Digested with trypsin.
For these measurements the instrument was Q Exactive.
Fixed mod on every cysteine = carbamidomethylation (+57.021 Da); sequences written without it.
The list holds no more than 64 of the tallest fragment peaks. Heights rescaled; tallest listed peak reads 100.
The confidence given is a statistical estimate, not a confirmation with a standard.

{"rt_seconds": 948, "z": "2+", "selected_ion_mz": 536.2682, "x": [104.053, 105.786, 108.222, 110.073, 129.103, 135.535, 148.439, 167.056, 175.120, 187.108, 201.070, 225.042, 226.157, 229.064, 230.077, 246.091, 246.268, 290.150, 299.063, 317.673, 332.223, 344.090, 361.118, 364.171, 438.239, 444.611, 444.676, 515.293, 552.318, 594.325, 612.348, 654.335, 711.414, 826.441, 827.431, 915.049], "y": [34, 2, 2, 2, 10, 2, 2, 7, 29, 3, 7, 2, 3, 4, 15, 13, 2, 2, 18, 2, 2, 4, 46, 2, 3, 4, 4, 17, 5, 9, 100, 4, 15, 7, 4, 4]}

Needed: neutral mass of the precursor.
First m/z − 1.00728, then × 2: 1070.522 Da.

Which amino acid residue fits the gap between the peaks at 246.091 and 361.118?
A difference of 115.027 is observed; it matches aspartate (D), residue mass 115.027.

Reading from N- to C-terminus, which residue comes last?
R, that is, arginine.

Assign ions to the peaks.
175.120: y1
290.150: y2
515.293: y4
612.348: y5
711.414: y6
826.441: y7
246.091: b2
361.118: b3
229.064: b2-17
344.090: b3-17
226.157: PK internal
230.077: ND internal
104.053: imm(M)

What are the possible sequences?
{"MNDVPPKDR": "almost certain"}

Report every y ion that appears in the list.
y1, y2, y4, y5, y6 and y7.

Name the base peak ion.
That peak, m/z 612.348, is y5: the last 5 residues (PPKDR), charge 1+.

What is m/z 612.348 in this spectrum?
m/z 612.348, ion y5, the last 5 residues (PPKDR), charge 1+.

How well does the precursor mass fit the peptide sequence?
The error is +3.7 ppm, given a calculated m/z of 536.2662.